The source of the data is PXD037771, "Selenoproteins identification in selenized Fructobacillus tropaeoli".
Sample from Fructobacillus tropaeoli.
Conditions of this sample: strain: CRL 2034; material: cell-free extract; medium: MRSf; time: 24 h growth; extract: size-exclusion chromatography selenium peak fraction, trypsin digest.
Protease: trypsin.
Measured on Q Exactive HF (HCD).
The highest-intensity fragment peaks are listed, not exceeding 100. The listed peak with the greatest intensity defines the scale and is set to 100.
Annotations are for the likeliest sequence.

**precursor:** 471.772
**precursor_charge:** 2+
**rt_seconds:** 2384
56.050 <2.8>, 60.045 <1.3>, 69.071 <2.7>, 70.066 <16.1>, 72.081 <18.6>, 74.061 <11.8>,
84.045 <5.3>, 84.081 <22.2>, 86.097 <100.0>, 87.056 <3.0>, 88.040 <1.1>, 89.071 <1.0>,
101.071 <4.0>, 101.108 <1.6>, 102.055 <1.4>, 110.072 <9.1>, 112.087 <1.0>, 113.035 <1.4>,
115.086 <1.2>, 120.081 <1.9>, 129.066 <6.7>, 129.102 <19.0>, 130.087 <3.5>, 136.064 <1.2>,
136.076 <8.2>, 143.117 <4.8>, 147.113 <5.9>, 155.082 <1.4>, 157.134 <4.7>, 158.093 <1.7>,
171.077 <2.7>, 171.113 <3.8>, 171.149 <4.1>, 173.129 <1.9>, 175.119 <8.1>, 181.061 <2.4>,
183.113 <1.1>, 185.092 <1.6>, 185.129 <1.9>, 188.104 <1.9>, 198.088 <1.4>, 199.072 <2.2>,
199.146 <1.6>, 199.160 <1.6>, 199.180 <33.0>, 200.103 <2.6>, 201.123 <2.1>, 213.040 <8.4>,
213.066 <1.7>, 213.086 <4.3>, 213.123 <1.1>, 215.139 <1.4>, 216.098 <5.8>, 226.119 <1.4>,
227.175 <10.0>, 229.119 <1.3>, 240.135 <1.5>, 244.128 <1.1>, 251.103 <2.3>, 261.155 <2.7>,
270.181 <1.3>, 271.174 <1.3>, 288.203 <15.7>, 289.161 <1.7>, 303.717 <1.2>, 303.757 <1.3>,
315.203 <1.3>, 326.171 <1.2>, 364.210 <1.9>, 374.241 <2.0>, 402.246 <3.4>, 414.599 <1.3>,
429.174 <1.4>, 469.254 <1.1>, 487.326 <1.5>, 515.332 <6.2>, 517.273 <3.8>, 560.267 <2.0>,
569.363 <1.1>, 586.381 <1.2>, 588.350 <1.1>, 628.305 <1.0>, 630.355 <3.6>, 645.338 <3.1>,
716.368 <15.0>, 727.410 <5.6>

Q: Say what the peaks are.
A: Imm-Q-NH3 (84.045) | Imm-L/I (86.097) | Imm-N (87.056) | Imm-D (88.040) | Imm-Q (101.071) | Imm-R-NH3 (112.087) | internal IA-CO (157.134) | y(1)-NH3 (158.093) | y(1) (175.119) | internal IA (185.129) | a(2) (199.180) | internal AQ (200.103) | internal DL-CO (201.123) | b(2) (227.175) | internal DL (229.119) | y(2)-NH3 (271.174) | y(2) (288.203) | internal AQND (429.174) | y(4) (517.273) | y(5)-NH3 (628.305) | y(6) (716.368)

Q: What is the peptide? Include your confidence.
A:
  LIAQNDLR [secure]
Probable second peptide in the scan: TNPDLLNR, 2+, precursor 471.75. Ions: b(2) (216.098) | y(2) (289.161) | y(3) (402.246) | y(4) (515.332) | y(5) (630.355) | y(6) (727.410)